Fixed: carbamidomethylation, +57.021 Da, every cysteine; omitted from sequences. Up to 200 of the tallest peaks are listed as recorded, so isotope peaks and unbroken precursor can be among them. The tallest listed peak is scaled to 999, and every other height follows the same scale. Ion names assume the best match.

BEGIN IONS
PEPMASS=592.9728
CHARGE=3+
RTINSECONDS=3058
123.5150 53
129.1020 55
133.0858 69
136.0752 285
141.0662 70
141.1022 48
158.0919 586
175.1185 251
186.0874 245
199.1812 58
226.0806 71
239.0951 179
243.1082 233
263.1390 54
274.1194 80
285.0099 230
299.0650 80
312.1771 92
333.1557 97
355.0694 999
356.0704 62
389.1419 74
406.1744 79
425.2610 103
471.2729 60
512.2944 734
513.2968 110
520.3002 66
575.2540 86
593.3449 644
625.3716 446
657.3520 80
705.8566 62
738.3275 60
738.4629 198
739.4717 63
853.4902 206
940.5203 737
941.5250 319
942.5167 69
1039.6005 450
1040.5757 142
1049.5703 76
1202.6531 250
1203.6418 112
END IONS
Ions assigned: 175.12 -> y1 +R, 312.18 -> y2 +H, 425.26 -> y3 +L, 512.29 -> y4 +S, 625.37 -> y5 +I, 738.46 -> y6 +L, 853.49 -> y7 +D, 940.52 -> y8 +S, 1039.60 -> y9 +V, 520.30 -> y9++, 1202.65 -> y10 +Y, 186.09 -> b2 +NA, 333.16 -> b3 +F, 575.25 -> b5 +NQ, 738.33 -> b6 +Y, 657.35 -> y11-NH3++, 158.09 -> a2, 243.11 -> int(NQ), 263.14 -> int(YV), 406.17 -> int(NQY), 136.08 -> immonium Y, 513.30 -> y4 M+1, 739.47 -> y6 M+1, 941.53 -> y8 M+1
Match: NAFNQYVSDLISLHR, 0.99
PTMs: none | Chemical formula: C79H121N23O24 | Monoisotopic mass: 1775.8955 Da | Bond coverage: 12 of 14 | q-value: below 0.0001 | Taxon: Nezara viridula | Measured neutral mass: 1775.897 Da

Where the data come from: The sample was sourced from Nezara viridula. Sample details: material: salivary glands; sex and stage: mature female; extract: soluble protein extract, trypsin digest. The enzyme used for digestion was trypsin. The measurements were made on Q Exactive Plus.